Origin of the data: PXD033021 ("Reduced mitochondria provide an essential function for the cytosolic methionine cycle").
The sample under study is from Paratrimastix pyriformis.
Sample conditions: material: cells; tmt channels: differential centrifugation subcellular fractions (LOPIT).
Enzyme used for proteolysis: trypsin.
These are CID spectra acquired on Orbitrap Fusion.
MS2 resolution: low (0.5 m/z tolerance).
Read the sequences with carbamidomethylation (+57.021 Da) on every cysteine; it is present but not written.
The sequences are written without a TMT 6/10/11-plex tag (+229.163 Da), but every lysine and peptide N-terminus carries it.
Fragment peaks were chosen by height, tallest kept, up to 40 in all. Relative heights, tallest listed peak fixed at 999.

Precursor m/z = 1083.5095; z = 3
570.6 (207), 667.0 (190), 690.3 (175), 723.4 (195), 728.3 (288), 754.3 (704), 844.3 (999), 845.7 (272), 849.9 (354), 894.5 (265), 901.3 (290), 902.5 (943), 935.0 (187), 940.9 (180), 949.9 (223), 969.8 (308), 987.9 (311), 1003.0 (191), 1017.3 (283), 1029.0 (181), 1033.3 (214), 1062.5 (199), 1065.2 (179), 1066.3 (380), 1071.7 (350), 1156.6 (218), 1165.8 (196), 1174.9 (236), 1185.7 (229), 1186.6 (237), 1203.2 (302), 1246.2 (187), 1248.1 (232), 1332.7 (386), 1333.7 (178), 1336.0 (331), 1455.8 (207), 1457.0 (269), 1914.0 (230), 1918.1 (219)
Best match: EGGGWQPGSAADIFNSIFGGGLFGGM[Oxidation]GM[Oxidation]GGR
Assignment confidence: 0.90
Not ruled out: none in contention
Precursor mass error: +1.5 ppm | Matched intensity: 55% | Cleavages seen: 9 of 30 | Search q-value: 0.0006 | Neutral mass: 3247.507 Da | Residues whose order the peaks leave open: E1-Q6, P7-A10, A11-I13, F14-S16, G21-L22, G24-R31
Peaks accounted for:
570.6 207 none
667.0 190 y14++
690.3 175 none
723.4 195 y15++
728.3 288 none
754.3 704 y8
844.3 999 b6
845.7 272 none
849.9 354 b15-H2O++
894.5 265 none
901.3 290 y9
902.5 943 b16++
935.0 187 none
940.9 180 none
949.9 223 b17-H2O++
969.8 308 none
987.9 311 none
1003.0 191 none
1017.3 283 none
1029.0 181 none
1033.3 214 none
1062.5 199 none
1065.2 179 none
1066.3 380 none
1071.7 350 y11
1156.6 218 b10
1165.8 196 b22-H2O++
1174.9 236 b22++
1185.7 229 y13
1186.6 237 none
1203.2 302 y25++
1246.2 187 none
1248.1 232 b23++
1332.7 386 y14
1333.7 178 y14 isotope
1336.0 331 none
1455.8 207 b13
1457.0 269 none
1914.0 230 none
1918.1 219 none